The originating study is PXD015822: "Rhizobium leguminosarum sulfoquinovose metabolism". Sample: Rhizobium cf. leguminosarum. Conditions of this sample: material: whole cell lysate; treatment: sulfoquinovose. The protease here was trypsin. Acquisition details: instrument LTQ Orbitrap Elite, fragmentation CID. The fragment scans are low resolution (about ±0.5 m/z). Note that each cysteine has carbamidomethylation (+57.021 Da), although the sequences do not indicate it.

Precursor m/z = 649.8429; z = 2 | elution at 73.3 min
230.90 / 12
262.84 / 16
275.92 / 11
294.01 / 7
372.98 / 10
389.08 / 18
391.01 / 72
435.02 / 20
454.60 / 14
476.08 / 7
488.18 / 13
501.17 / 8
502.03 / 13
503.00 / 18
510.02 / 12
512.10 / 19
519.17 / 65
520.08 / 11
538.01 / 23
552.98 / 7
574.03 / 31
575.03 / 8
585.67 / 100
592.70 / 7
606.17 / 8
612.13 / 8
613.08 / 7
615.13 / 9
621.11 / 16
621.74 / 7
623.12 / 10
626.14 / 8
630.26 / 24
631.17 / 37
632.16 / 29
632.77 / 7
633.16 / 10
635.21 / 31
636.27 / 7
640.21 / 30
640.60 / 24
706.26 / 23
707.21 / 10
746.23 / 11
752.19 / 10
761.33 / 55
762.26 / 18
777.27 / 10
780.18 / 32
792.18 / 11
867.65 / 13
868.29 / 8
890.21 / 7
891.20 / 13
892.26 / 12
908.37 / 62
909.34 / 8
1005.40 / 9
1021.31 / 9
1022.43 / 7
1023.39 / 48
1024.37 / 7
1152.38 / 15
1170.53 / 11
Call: GAFDFIEKPFK, probability 0.99
Monoisotopic mass: 1297.6707 Da; Matched intensity: 60%; Order taken from the database: I6-E7, K8-P9
Explained peaks:
ion	m/z
b3	275.92
y2	294.01
b4-H2O	372.98
b4 or y3	391.01
y7²⁺ or b8²⁺	454.60
y4-H2O	501.17
y8²⁺	512.10
y4	519.17
b5	538.01
y9²⁺	585.67
y10²⁺	621.11
a6	623.12
y5-H2O	630.26
y5-NH3	631.17
p-H2O²⁺	640.60
a7	752.19
y6	761.33
y6 isotope	762.26
b7	780.18
b8-H2O	890.21
y7	908.37
y7 isotope	909.34
b9	1005.40
y8	1023.39
y8 isotope	1024.37
b10	1152.38
y9	1170.53